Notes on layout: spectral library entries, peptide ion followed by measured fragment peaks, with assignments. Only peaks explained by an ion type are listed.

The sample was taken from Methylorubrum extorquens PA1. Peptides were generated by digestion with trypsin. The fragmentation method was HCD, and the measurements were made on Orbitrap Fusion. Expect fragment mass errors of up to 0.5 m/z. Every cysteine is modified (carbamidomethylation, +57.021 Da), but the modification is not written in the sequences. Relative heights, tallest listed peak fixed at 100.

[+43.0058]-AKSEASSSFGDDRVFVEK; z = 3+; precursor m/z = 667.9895
120.2,"10" <immonium F>
129.1,"75" <y1-H2O+>
147.2,"9" <y1+>
225.0,"8" <b2-H2O+>
226.0,"8" <b2-NH3+>
312.2,"8" <b3-H2O+>
446.8,"11" <y7++>
459.2,"8" <b4+>
630.1,"50" <y17+++>
650.0,"10" <y11++>
693.8,"12" <y12++>
736.9,"13" <y13++>
772.4,"26" <y14++>
828.1,"27" <y15-H2O++>
837.2,"23" <y15++>
880.7,"100" <y16++>
944.9,"12" <y17++>
Confidence: 85%

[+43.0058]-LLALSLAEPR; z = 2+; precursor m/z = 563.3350
129.2,"24" <a1+>
157.0,"48" <b1+>
175.1,"6" <y1+>
242.2,"2" <a2+>
255.1,"12" <y2-NH3+>
270.1,"96" <b2+>
272.1,"78" <y2+>
313.3,"3" <a3+>
341.2,"94" <b3+>
383.2,"5" <y3-H2O+>
401.2,"18" <y3+>
454.2,"15" <b4+>
472.2,"45" <y4+>
473.1,"4" <y4+ iso1>
523.4,"19" <b5-H2O+>
524.3,"4" <b5-H2O+ iso1>
541.5,"6" <b5+>
585.4,"23" <y5+>
586.3,"7" <y5+ iso1>
636.5,"7" <b6-H2O+>
637.4,"4" <b6-H2O+ iso1>
672.4,"100" <y6+>
673.5,"18" <y6+ iso1>
767.5,"3" <y7-H2O+>
785.5,"55" <y7+>
786.5,"11" <y7+ iso1>
838.5,"5" <y8-H2O+>
856.6,"38" <y8+>
857.6,"8" <y8+ iso1>
969.6,"8" <y9+>
970.5,"2" <y9+ iso1>
Confidence: 90%

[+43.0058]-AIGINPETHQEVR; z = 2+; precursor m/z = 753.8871
157.2,"6" <y1-H2O+>
175.2,"8" <y1+>
228.2,"30" <b2+>
274.2,"15" <y2+>
285.1,"100" <b3+>
398.3,"22" <b4+>
494.2,"5" <b5-H2O+>
498.4,"16" <y8++>
531.3,"5" <y4+>
555.3,"32" <y9++>
617.3,"9" <b11++>
640.4,"10" <y11++>
668.4,"18" <y5+>
697.1,"35" <y12++>
744.8,"11" <parent-H2O++>
769.6,"9" <y6+>
995.6,"72" <y8+>
996.6,"25" <y8+ iso1>
1109.6,"47" <y9+>
1110.6,"24" <y9+ iso1>
1279.8,"7" <y11+>
Confidence: 85%